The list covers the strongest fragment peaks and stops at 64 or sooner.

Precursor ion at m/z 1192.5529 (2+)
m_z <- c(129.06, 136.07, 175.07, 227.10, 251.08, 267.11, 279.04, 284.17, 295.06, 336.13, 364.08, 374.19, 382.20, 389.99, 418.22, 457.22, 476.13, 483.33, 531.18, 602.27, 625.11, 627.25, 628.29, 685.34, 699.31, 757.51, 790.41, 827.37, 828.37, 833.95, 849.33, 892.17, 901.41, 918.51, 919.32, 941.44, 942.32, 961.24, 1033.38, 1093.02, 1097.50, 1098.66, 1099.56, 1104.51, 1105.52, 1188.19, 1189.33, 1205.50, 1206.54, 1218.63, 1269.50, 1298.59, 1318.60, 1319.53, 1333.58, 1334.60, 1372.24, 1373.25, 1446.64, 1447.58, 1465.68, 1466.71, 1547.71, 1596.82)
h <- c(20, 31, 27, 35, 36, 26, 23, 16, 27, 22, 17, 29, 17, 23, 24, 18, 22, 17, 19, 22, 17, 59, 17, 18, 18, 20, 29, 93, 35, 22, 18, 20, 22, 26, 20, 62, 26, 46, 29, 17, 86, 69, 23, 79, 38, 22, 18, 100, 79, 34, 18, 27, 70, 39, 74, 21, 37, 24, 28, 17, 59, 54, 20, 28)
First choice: FFSYGDAMFITYNPQAINER [uncertain] / FFSYGDAMFITYNPQALNER [uncertain]
These differ only by I and L, which have the same mass.
Measured neutral mass: 2383.091 Da
Matched peaks (best match): 136.07 imm. Y, 175.07 y1, 267.11 a2, 295.06 b2, 364.08 b3-H2O, 382.20 b3, 418.22 y3, 531.18 y4, 602.27 y5 or b5, 699.31 b6-H2O, 827.37 y7, 828.37 y7 iso1, 892.17 y15++, 901.41 b8-H2O, 919.32 b8, 941.44 y8, 942.32 y8 iso1, 1104.51 y9, 1105.52 y9 iso1, 1205.50 y10, 1206.54 y10 iso1, 1318.60 y11, 1319.53 y11 iso1, 1465.68 y12, 1466.71 y12 iso1, 1596.82 y13

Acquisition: enzyme=trypsin. Fragmentation: HCD; instrument: Orbitrap Fusion. Low-resolution MS/MS; allow 0.5 m/z on fragment masses.